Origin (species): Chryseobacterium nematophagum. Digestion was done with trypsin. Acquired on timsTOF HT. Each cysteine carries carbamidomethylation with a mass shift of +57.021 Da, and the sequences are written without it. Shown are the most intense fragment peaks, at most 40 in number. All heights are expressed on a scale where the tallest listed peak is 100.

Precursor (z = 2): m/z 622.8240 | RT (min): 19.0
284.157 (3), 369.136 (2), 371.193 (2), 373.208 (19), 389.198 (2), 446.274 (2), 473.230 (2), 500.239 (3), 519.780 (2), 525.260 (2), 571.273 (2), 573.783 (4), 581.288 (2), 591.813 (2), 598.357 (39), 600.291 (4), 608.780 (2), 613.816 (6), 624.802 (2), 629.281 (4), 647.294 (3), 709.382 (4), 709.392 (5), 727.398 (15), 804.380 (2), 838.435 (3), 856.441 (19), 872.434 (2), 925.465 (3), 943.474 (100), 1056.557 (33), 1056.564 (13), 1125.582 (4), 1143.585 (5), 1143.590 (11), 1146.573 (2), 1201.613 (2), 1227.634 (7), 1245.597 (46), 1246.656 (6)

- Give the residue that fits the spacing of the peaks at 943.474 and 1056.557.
  For a gap of 113.083, the match is leucine or isoleucine (L/I), with residue mass 113.084.

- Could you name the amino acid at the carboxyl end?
  Lysine, written K.

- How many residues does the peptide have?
  Number of residues: 11.

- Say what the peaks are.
  y3 +PEK (373.208); y5 +PK (598.357); y6 +E (727.398); y7 +E (856.441); y8 +S (943.474); y9 +I (1056.557); y10 +S (1143.590); b6 (647.294); b8 +PK (872.434); y6-H2O (709.392); y7-H2O (838.435); y8-H2O (925.465); y9-H2O++ (519.780); y10-H2O (1125.582); b3-H2O (284.157); b4-H2O (371.193); b5-H2O (500.239); b6-H2O (629.281); p-H2O++ (613.816)

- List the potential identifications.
  TSISEEPKPEK [99%]

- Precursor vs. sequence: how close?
  With a calculated m/z of 622.8221, the error comes to +3.1 ppm.